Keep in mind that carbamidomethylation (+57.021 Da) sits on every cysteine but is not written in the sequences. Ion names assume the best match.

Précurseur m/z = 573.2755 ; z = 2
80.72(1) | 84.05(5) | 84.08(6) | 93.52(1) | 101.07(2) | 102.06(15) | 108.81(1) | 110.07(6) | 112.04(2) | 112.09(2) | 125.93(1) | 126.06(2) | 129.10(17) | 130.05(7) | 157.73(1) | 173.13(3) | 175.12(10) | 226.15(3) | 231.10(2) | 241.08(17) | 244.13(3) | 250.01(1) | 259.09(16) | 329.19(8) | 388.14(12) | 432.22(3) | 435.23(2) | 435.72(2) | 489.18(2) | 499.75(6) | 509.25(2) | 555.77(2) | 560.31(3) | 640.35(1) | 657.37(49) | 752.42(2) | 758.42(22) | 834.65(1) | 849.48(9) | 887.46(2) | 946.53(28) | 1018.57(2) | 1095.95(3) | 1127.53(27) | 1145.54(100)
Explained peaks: 84.05 E-H2O immonium; 84.08 K-NH3 immonium; 101.07 Q immonium; 102.06 a1; 112.09 R-NH3 immonium; 130.05 b1; 175.12 y1; 226.15 PK internal; 231.10 a2; 241.08 b2-H2O; 259.09 b2; 329.19 y5++; 388.14 b3; 432.22 y3; 435.23 y7-H2O++; 435.72 y7-NH3++; 489.18 b4; 499.75 y8-H2O++; 560.31 y4; 640.35 y5-NH3; 657.37 y5; 758.42 y6; 887.46 y7; 1145.54 p
First choice: (+42.01)-SEETPKQER
ID confidence: firm, 99%
Modified residues: acetylation on the N-terminus; Intensity explained: 72%; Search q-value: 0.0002; Protein match: Protein NDRG3 (NEMVEDRAFT_v1g247562, A7SUY2); Organism: Nematostella vectensis; Precursor neutral mass: 1144.536 Da

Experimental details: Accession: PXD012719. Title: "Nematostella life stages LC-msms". The sample was prepared from Nematostella vectensis. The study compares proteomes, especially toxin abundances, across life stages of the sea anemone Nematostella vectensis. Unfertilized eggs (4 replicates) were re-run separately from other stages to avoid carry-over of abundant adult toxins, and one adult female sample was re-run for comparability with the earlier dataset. Proteins were cut into peptides with trypsin. Measurements were performed with Q Exactive as the instrument. Charge deconvolution was applied to those fragments whose charge was readable.